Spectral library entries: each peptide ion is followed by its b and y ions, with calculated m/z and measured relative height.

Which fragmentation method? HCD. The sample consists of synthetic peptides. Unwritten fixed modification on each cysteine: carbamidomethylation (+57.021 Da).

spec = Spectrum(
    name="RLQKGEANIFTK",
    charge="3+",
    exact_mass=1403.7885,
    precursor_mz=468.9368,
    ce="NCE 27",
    peaks=[(147.113,807,"y_1"),(248.160,770,"y_2"),(263.677,41,"b_4 2+"),(270.192,379,"b_2"),(292.187,276,"b_5 2+"),(356.709,409,"b_6 2+"),(392.227,229,"b_7 2+"),(395.229,519,"y_3"),(398.251,999,"b_3"),(440.232,52,"y_8 2+"),(449.249,451,"b_8 2+"),(504.280,165,"y_9 2+"),(505.791,874,"b_9 2+"),(508.313,293,"y_4"),(526.346,627,"b_4"),(579.325,409,"b_10 2+"),(583.367,108,"b_5"),(622.356,481,"y_5"),(624.851,39,"y_11 2+"),(629.849,408,"b_11 2+"),(693.393,929,"y_6"),(712.410,126,"b_6"),(783.447,93,"b_7"),(822.436,292,"y_7"),(879.457,710,"y_8"),(897.490,101,"b_8"),(1010.574,66,"b_9")]
)

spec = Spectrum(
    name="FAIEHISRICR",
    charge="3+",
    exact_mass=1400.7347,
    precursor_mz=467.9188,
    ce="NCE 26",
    peaks=[(175.119,23,"y_1"),(219.113,165,"b_2"),(332.197,15,"b_3"),(346.187,25,"y_5 2+"),(402.729,49,"y_6 2+"),(448.234,5,"y_3"),(461.239,5,"b_4"),(471.259,224,"y_7 2+"),(535.780,449,"y_8 2+"),(592.322,999,"y_9 2+"),(627.840,564,"y_10 2+")]
)

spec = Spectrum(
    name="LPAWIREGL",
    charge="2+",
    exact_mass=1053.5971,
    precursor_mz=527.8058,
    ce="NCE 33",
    peaks=[(132.102,18,"y_1"),(189.123,9,"y_2"),(211.144,135,"b_2"),(282.181,58,"b_3"),(318.166,4,"y_3"),(387.219,23,"y_6 2+"),(422.737,6,"y_7 2+"),(462.259,14,"b_8 2+"),(468.261,26,"b_4"),(471.264,876,"y_8 2+"),(474.267,122,"y_4"),(587.351,328,"y_5"),(737.446,4,"b_6"),(773.430,774,"y_6"),(844.468,999,"y_7"),(923.510,7,"b_8"),(941.520,394,"y_8")]
)

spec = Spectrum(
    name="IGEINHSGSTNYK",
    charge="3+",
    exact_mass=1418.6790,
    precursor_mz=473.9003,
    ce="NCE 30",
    peaks=[(147.113,170,"y_1"),(171.113,85,"b_2"),(300.155,43,"b_3"),(310.176,78,"y_2"),(424.219,14,"y_3"),(447.209,67,"y_8 2+"),(504.231,94,"y_9 2+"),(525.267,21,"y_4"),(560.773,90,"y_10 2+"),(625.294,94,"y_11 2+"),(653.805,999,"y_12 2+"),(664.341,16,"b_6"),(669.320,81,"y_6"),(756.352,155,"y_7"),(893.411,59,"y_8"),(1007.454,49,"y_9")]
)

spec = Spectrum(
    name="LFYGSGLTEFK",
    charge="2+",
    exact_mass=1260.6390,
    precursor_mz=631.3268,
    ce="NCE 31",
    peaks=[(147.113,407,"y_1"),(261.160,693,"b_2"),(294.181,123,"y_2"),(423.224,50,"y_3"),(424.223,104,"b_3"),(501.251,53,"y_9 2+"),(524.271,72,"y_4"),(574.785,60,"y_10 2+"),(694.377,87,"y_6"),(781.409,212,"y_7"),(838.430,577,"y_8"),(839.430,243,"b_8"),(1001.494,999,"y_9"),(1148.562,150,"y_10")]
)

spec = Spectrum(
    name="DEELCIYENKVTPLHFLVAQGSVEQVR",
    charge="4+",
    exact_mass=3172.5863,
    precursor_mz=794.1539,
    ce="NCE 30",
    peaks=[(175.119,191,"y_1"),(245.077,999,"b_2"),(274.187,37,"y_2"),(315.682,73,"y_5 2+"),(374.119,793,"b_3"),(402.246,166,"y_3"),(487.203,131,"b_4"),(528.295,18,"y_14 3+"),(531.289,458,"y_4"),(630.357,280,"y_5"),(647.234,107,"b_5"),(717.389,223,"y_6"),(735.397,151,"y_13 2+"),(760.318,28,"b_6"),(774.410,928,"y_7"),(840.465,120,"y_15 2+"),(890.989,89,"y_16 2+"),(896.471,120,"y_23 3+"),(902.469,436,"y_8"),(921.441,72,"b_15 2+"),(934.165,34,"y_24 3+"),(940.523,83,"y_17 2+"),(973.506,578,"y_9"),(1051.517,34,"b_17 2+"),(1072.575,397,"y_10"),(1136.570,62,"b_19 2+"),(1185.659,238,"y_11"),(1207.645,92,"y_21 2+"),(1332.727,163,"y_12")]
)